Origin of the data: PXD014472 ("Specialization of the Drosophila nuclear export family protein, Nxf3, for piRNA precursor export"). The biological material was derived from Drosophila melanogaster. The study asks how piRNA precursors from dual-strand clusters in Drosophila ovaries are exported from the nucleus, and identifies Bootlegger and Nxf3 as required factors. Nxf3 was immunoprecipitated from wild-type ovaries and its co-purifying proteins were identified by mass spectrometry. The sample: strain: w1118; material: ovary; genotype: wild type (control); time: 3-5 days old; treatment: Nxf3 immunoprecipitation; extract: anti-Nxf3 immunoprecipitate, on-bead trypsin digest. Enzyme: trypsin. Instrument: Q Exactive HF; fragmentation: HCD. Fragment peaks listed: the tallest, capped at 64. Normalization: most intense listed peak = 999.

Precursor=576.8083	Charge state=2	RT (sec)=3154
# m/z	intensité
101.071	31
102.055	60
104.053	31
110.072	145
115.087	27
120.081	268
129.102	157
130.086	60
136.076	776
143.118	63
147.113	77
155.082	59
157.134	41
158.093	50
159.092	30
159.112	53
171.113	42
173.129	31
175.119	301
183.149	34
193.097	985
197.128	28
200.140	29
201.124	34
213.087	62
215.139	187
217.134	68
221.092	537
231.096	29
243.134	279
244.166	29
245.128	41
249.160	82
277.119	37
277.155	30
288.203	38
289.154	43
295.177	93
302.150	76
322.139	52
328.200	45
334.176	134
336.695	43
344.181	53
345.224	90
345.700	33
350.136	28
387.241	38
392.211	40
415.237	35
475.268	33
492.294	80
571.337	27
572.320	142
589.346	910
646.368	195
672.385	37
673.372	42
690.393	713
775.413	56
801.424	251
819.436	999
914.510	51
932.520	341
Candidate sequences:
#1 GYIETPFGLR [confident]
PTMs: none
Theoretical neutral mass: 1151.5975 Da
Matched intensity: 85%
Cleavages seen: 8 of 9
Precursor neutral mass: 1151.602 Da
Cleavage: one end was not made by the enzyme
Order taken from the database: G1-Y2
Peak labels: 175.12 y1+; 288.20 y2+; 345.22 y3+; 492.29 y4+; 589.35 y5+; 295.18 y5++; 690.39 y6+; 345.70 y6++; 819.44 y7+; 932.52 y8+; 221.09 b2+; 334.18 b3+; 158.09 y1-NH3+; 328.20 y3-NH3+; 475.27 y4-NH3+; 572.32 y5-NH3+; 672.39 y6-H2O+; 673.37 y6-NH3+; 336.70 y6-H2O++; 801.42 y7-H2O+; 914.51 y8-H2O+; 193.10 a2+; 143.12 internal GL-CO; 171.11 internal GL; 213.09 internal ET-H2O; 215.14 internal IE-CO; 217.13 internal PF-CO; 231.10 internal ET; 243.13 internal IE; 245.13 internal PF; 249.16 internal YI-CO; 277.16 internal YI; 302.15 internal PFG; 344.18 internal IET; 415.24 internal PFGL; 102.06 imm E; 120.08 imm F; 136.08 imm Y